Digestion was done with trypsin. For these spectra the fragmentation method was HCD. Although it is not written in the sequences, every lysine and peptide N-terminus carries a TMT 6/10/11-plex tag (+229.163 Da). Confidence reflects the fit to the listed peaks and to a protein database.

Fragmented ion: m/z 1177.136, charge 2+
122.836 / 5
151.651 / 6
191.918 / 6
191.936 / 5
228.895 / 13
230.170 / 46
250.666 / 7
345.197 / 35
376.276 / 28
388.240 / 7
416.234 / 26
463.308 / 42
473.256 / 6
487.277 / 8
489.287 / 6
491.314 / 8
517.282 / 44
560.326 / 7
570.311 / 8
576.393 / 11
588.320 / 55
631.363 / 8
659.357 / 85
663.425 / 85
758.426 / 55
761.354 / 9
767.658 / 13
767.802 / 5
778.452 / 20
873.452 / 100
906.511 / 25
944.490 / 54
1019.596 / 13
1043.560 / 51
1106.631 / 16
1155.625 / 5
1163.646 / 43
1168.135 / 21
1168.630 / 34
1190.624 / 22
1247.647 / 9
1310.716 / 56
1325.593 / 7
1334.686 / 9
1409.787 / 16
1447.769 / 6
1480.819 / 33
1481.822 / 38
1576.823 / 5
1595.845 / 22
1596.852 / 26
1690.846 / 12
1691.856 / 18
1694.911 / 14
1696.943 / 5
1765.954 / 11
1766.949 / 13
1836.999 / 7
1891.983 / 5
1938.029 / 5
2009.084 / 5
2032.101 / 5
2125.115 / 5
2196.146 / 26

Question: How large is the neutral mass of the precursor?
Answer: The neutral mass is 2352.257 Da, from (m/z − 1.00728) × 2.

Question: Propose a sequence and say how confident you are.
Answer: DATAAVDAVFGSIQDSLSK
Assignment confidence: 99%

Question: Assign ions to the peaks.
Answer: intact tag = 230.170; b1 = 345.197; y1 = 376.276; a2 = 388.240; b2 = 416.234; y2 = 463.308; a3 = 489.287; b3 = 517.282; a4 = 560.326; b4-H2O = 570.311; y3 = 576.393; b4 = 588.320; a5 = 631.363; b5 = 659.357; y4 = 663.425; b6 = 758.426; y5 = 778.452; b7 = 873.452; y6 = 906.511; b8 = 944.490; y7 = 1019.596; b9 = 1043.560; y8 = 1106.631; y9 = 1163.646; precursor-H2O++ = 1168.135; precursor-NH3++ = 1168.630; b10 = 1190.624; b11 = 1247.647; y10 = 1310.716; b12 = 1334.686; y11 = 1409.787; b13 = 1447.769; y12 = 1480.819; y12 M+1 = 1481.822; y13 = 1595.845; y13 M+1 = 1596.852; b15 = 1690.846; b15 M+1 = 1691.856; y14 = 1694.911; y15 = 1765.954; y15 M+1 = 1766.949; y16 = 1836.999; y17 = 1938.029; y18 = 2009.084